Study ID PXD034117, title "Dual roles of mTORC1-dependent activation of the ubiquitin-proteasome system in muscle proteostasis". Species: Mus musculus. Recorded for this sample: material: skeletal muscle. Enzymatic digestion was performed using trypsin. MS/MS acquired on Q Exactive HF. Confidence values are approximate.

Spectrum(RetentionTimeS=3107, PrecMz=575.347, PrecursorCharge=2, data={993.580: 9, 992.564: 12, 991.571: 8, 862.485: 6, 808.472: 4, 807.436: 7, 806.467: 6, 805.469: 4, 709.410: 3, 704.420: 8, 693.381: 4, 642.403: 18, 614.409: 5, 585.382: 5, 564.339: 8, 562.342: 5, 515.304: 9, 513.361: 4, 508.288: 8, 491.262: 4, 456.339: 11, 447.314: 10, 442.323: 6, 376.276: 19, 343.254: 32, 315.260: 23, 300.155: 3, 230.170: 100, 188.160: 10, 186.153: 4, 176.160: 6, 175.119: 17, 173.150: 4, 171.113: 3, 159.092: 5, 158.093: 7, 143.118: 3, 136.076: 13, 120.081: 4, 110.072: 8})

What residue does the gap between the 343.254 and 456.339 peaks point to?
For a gap of 113.085, the match is leucine or isoleucine (L/I), with residue mass 113.084.

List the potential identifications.
[TMT6plex]-LIGEYGLR
Match confidence: confident, 99%

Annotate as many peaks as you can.
  136.076 Y immonium
  158.093 y1-NH3
  175.119 y1
  230.170 whole tag
  300.155 internal IGE
  315.260 a1
  343.254 b1
  456.339 b2
  491.262 y4-NH3
  508.288 y4
  513.361 b3
  614.409 a4
  642.403 b4
  805.469 b5
  807.436 y7
  862.485 b6

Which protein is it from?
Small ribosomal subunit protein uS4 (Rps9, Q6ZWN5), residues 31 to 38.

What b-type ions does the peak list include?
b1, b2, b3, b4, b5 and b6.